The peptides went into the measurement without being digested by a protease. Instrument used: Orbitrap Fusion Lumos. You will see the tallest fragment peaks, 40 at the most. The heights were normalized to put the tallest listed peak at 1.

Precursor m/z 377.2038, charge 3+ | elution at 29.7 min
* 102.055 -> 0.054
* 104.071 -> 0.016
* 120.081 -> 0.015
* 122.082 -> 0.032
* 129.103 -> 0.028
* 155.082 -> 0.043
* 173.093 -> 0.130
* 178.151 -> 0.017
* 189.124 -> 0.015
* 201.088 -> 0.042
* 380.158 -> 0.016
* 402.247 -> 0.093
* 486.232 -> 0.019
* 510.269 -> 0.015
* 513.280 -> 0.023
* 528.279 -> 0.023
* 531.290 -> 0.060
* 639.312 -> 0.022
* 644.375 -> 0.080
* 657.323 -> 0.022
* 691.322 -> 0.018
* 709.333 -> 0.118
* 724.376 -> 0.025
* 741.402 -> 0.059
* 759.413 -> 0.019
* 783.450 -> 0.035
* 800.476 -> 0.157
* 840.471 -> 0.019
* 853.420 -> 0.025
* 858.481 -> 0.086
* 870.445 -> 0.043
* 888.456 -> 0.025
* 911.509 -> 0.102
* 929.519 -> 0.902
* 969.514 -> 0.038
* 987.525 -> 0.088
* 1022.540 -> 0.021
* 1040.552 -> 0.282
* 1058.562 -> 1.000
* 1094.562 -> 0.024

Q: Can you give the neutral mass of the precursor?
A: Neutral mass = 3 × (m/z − 1.00728) = 1128.590 Da.

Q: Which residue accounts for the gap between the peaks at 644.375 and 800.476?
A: The distance between the peaks is 156.101, which fits the residue mass of arginine (R), 156.101.

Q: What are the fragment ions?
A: 102.06 imm E | 173.09 a2 | 189.12 y2 | 201.09 b2 | 402.25 y4 | 486.23 b4 | 513.28 y5-H2O | 528.28 internal-EERI | 531.29 y5 | 644.38 y6 | 783.45 y7-NH3 | 800.48 y7 | 911.51 y8-H2O | 929.52 y8 | 1022.54 b9-H2O | 1040.55 b9 | 1058.56 y9

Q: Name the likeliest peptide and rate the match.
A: {"AEERIEGRVA": "99%"}